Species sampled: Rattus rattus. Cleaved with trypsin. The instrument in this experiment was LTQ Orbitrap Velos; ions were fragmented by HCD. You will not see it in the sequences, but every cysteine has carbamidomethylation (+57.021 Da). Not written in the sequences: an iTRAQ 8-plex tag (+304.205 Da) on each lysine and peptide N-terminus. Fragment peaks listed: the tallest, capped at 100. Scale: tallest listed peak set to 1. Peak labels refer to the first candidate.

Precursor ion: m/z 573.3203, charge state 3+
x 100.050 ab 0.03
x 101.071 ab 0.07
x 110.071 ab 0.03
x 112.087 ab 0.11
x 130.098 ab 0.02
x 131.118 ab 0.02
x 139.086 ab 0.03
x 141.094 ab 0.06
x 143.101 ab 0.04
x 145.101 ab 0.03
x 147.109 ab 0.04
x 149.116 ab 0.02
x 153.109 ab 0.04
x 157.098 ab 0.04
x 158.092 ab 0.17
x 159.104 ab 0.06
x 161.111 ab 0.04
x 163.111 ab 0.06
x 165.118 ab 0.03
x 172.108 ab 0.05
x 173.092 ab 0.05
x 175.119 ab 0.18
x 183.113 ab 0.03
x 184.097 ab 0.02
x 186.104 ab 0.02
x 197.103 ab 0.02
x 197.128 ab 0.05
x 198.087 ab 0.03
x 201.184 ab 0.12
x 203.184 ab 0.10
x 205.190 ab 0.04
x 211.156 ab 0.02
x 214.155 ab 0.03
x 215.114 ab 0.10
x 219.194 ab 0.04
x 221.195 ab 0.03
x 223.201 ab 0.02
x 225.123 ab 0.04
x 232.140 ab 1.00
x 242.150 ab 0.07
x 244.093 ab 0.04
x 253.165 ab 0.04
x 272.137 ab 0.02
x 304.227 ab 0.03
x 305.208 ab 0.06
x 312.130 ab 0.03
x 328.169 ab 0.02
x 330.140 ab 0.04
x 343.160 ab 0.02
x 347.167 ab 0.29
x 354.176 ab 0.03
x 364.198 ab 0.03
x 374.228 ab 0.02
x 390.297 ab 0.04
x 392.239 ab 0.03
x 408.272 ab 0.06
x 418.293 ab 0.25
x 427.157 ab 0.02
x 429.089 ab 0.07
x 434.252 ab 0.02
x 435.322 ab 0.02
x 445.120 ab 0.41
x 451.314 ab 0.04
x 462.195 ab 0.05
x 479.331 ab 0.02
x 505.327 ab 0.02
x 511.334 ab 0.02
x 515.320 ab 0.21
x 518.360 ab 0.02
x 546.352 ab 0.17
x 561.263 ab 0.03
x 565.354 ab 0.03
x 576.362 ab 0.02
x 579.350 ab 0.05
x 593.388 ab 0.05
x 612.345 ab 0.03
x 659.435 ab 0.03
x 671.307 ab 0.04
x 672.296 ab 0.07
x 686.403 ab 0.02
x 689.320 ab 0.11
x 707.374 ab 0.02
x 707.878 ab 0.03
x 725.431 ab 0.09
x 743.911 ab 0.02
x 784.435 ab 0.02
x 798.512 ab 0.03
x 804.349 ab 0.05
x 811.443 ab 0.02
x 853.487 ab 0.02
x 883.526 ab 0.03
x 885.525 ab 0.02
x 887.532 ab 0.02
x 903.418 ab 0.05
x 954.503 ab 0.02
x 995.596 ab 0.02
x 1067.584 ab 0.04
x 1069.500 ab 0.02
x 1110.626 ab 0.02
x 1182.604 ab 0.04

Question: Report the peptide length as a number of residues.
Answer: It contains 12 residues.

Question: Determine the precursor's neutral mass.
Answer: It comes to 1716.939 Da, via (m/z − 1.00728) × 3.

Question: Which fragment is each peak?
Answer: [(175.119, "y1"), (232.140, "y2"), (347.167, "y3"), (462.195, "y4"), (561.263, "y5"), (689.320, "y6"), (804.349, "y7"), (903.418, "y8"), (418.293, "b1"), (546.352, "b2"), (659.435, "b3"), (408.272, "b4^2"), (515.320, "b6^2"), (579.350, "b7^2"), (686.403, "b9^2"), (743.911, "b10^2"), (158.092, "y1-NH3"), (215.114, "y2-NH3"), (330.140, "y3-NH3"), (671.307, "y6-H2O"), (672.296, "y6-NH3"), (798.512, "b4-NH3"), (390.297, "a1"), (518.360, "a2"), (214.155, "int. QI-CO"), (242.150, "int. QI"), (244.093, "int. DQ"), (343.160, "int. VDQ"), (101.071, "imm Q"), (112.087, "imm R-NH3"), (305.208, "whole tag")]

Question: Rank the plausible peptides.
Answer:
1) LQIRVDQVDDGR (confident)

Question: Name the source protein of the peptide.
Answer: Sad1 and UNC84 domain containing 1 (Sun1, A0A8I6A5F2, Rattus norvegicus), residues 549 to 560.